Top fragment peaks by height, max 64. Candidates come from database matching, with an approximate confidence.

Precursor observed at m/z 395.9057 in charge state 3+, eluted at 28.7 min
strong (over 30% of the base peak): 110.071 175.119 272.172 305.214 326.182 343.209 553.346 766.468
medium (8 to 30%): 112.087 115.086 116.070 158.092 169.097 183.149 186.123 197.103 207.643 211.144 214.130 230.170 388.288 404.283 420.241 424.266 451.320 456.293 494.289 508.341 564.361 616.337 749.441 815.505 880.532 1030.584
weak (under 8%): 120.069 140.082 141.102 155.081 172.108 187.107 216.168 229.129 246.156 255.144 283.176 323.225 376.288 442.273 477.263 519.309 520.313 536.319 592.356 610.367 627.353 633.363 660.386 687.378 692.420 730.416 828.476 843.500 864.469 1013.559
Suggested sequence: (+304.21)-DGRPLPAR (99%)
Elemental formula: C45[13C]7H89N15[15N]2O14 | Share of listed intensity explained: 60% | Species: Mus musculus | Precursor neutral mass: 1184.695 Da | Order taken from the database: none
Fragment assignments:
553.346: y5
175.119: y1
343.209: y3
766.468: y7
326.182: y3-NH3
305.214: whole tag
420.241: b1
158.092: y1-NH3
183.149: PL-CO internal
424.266: GRPL internal
815.505: a5
749.441: y7-NH3
112.087: immonium R-NH3
456.293: y4
616.337: b3-NH3
169.097: PA internal
214.130: GR internal
211.144: PL internal
229.129: y2-NH3
141.102: PA-CO internal
843.500: b5
246.156: y2
477.263: b2
692.420: y6-NH3
633.363: b3
172.108: y3^2
536.319: y5-NH3
730.416: b4

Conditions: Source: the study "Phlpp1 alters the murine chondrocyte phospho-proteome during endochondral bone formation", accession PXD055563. Sample origin: Mus musculus. The enzyme used for digestion was trypsin. Analysis was carried out on Orbitrap Fusion Lumos.